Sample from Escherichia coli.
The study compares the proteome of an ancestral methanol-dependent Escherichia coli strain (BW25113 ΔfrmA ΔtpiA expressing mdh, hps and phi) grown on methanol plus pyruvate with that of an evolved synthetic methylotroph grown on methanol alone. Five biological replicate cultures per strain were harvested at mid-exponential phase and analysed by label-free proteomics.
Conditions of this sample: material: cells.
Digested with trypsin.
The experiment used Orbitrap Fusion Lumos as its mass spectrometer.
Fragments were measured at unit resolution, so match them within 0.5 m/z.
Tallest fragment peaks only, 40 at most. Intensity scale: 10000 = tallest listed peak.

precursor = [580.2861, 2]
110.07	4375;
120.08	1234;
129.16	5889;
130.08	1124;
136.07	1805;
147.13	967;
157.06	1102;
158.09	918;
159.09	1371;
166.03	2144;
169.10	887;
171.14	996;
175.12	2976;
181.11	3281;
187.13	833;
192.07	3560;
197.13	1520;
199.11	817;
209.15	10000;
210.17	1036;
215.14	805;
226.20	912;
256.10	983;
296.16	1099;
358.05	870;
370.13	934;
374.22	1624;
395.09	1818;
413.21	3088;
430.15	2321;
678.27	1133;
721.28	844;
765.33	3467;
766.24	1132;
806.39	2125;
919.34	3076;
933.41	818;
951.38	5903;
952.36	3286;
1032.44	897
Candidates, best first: {"AHWSFTPGTR": "99%"}
Mods: none
Theoretical neutral mass: 1158.5570 Da
Share of listed intensity explained: 55%
Bonds covered: 5 of 9
Source protein: Cell division protein FtsP (ftsP, P26648)
Position in protein: 55-64
Peak labels: 209.15 -> b2, 951.38 -> y8, 110.07 -> imm(H), 765.33 -> y7, 952.36 -> y8 isotope, 181.11 -> a2, 175.12 -> y1, 430.15 -> y4, 395.09 -> b3, 374.22 -> y7-H2O^2+, 159.09 -> imm(W), 120.08 -> imm(F), 678.27 -> y6, 766.24 -> y7 isotope, 157.06 -> y1-H2O, 933.41 -> y8-H2O